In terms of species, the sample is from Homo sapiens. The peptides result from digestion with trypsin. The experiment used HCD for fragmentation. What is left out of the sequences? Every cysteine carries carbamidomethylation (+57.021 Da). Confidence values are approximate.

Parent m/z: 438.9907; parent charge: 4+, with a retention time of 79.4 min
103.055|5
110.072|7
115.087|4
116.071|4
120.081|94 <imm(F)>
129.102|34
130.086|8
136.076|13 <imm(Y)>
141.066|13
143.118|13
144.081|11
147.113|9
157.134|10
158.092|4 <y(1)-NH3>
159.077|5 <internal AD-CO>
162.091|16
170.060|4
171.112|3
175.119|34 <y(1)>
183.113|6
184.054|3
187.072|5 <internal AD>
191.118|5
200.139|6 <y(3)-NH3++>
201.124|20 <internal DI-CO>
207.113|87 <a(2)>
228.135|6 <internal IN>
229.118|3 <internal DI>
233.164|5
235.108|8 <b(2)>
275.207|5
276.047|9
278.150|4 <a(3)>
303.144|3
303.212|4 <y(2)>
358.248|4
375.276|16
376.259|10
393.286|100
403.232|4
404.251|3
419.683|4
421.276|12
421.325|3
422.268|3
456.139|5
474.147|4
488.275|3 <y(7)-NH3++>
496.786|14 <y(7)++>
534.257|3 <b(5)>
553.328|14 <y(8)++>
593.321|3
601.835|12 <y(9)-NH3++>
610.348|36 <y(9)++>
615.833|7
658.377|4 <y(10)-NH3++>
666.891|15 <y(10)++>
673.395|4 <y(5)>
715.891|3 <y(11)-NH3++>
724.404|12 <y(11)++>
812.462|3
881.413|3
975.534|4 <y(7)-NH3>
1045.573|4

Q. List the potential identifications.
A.
#1 SFADINLYREQIKR [99%]

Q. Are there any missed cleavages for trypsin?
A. Count: 2. Location: after R9 and K13.

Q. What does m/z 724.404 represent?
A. What appears at m/z 724.404 is y(11)++, namely the last 11 residues (DINLYREQIKR), charge 2+.